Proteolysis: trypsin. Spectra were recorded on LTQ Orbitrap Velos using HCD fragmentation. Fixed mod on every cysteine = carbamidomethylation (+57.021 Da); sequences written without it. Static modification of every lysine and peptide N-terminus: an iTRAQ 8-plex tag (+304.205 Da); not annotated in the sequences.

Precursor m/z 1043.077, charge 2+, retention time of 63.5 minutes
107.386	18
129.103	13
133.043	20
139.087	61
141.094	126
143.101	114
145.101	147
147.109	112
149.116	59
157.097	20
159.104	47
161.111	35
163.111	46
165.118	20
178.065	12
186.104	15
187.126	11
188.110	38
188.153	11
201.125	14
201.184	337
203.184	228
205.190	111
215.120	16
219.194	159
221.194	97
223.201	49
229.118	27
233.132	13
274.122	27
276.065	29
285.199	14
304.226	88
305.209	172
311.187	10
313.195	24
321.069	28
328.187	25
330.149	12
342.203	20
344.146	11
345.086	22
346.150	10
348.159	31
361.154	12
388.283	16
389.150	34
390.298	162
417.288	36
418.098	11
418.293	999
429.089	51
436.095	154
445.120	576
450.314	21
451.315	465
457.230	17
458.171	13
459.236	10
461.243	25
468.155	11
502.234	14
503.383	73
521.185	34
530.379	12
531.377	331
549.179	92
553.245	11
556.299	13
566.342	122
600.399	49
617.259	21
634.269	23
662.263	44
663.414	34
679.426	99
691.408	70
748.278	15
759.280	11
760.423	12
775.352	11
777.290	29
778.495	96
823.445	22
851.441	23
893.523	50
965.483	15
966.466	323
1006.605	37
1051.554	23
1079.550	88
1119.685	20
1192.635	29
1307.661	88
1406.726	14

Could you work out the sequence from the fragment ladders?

Charge 2+ and m/z 1043.077 put the neutral mass of the precursor at 2084.139 Da.

y ladder, starting at 19.018 for water plus a proton, read from the C-terminus:
y1 451.315: +432.297 = K(+304.21)
y2 566.342: +115.027 = D
y3 679.426: +113.084 = L/I
y4 778.495: +99.069 = V
y5 893.523: +115.028 = D
y6 1006.605: +113.082 = L/I
y7 1119.685: +113.080 = L/I
Step from the final y ion to the whole peptide (MH+): 965.46 = a stretch that the mass alone does not identify

Start at 1.007 (a proton) and follow the b series from the N-terminus:
b1 418.293: +417.286 = L/I with the terminal +304.21
b2 531.377: +113.084 = L/I
b3 691.408: +160.031 = C(+57.02)
b4 851.441: +160.033 = C(+57.02)
b5 966.466: +115.025 = D
b6 1079.550: +113.084 = L/I
b7 1192.635: +113.085 = L/I
b8 1307.661: +115.026 = D
b9 1406.726: +99.065 = V
From the end of the b ladder to the whole peptide (MH+, less water): 660.41 = a stretch that the mass alone does not identify

The peptide matched here is LICCDILDVLDK; its mass is calculated as 2084.147 Da. The masses do not tell L from I, so that choice is not read from the ladders.

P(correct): 0.99
Fragment matches: 451.315 = y1+, 566.342 = y2+, 679.426 = y3+, 778.495 = y4+, 893.523 = y5+, 1006.605 = y6+, 1119.685 = y7+, 418.293 = b1+, 531.377 = b2+, 691.408 = b3+, 851.441 = b4+, 966.466 = b5+, 1079.550 = b6+, 1192.635 = b7+, 1307.661 = b8+, 1406.726 = b9+, 390.298 = a1+, 503.383 = a2+, 663.414 = a3+, 823.445 = a4+, 1051.554 = a6+, 201.125 = int DI-CO, 229.118 = int DI, 274.122 = int IC, 276.065 = int CD, 321.069 = int CC, 328.187 = int LDV, 342.203 = int DIL, 389.150 = int CDI, 436.095 = int CCD, 457.230 = int DILD, 502.234 = int CDIL, 549.179 = int ICCD, 133.043 = C(cam) immonium, 305.209 = cleaved tag